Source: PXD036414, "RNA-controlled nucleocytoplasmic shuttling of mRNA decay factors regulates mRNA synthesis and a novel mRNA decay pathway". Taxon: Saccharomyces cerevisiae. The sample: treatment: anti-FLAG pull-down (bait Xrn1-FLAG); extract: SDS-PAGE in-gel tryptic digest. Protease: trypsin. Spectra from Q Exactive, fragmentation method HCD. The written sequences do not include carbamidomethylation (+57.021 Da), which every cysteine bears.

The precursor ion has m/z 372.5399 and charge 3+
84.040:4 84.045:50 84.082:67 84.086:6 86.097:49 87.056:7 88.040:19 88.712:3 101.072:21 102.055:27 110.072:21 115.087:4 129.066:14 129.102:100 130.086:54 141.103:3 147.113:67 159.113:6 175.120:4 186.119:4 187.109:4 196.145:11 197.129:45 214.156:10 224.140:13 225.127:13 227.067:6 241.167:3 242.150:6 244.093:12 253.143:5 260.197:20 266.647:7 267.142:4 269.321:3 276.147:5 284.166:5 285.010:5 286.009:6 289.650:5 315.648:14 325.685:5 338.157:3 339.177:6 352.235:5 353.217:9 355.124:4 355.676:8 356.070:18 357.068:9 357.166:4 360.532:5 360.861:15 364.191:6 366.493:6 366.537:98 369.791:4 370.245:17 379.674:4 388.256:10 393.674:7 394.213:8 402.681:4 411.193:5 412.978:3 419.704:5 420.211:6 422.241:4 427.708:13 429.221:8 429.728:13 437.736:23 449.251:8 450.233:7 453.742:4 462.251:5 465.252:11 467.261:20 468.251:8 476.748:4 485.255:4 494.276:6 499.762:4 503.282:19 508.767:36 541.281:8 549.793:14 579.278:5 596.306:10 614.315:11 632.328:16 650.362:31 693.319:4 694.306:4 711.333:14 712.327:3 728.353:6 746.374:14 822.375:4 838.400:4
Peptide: QIKNEDQLK [99%]
PTMs: none
Elemental formula: C47H82N14O17
Calculated monoisotopic mass: 1114.5982 Da
Precursor error: -0.3 ppm
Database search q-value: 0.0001
Protein match: m7GpppN-mRNA hydrolase (DCP2, P53550)
Organism: Saccharomyces cerevisiae
Order not fixed by the main ion series: none
Assignments: immonium E-H2O (84.045) | immonium K-NH3 (84.082) | immonium L/I (86.097) | immonium N (87.056) | immonium D (88.040) | a1 (101.072) | immonium E (102.055) | y1-H2O (129.102) | y1-NH3 (130.086) | y1 (147.113) | y3-NH3 2+ (186.119) | a2 (214.156) | b2-H2O (224.140) | b2 (242.150) | int(NE) (244.093) | y2 (260.197) | b3-H2O (352.235) | b3-NH3 (353.217) | b6-H2O 2+ (355.676) | prec-H2O 3+ (366.537) | b3 (370.245) | y3 (388.256) | b7-H2O 2+ (419.704) | y7-NH3 2+ (429.221) | y7 2+ (437.736) | b4-NH3 (467.261) | b8 2+ (485.255) | y8 2+ (494.276) | y4 (503.282) | b5-NH3 (596.306) | y5-H2O (614.315) | y5 (632.328) | b6-NH3 (711.333) | b6 (728.353) | y6 (746.374) | b7-H2O (838.400)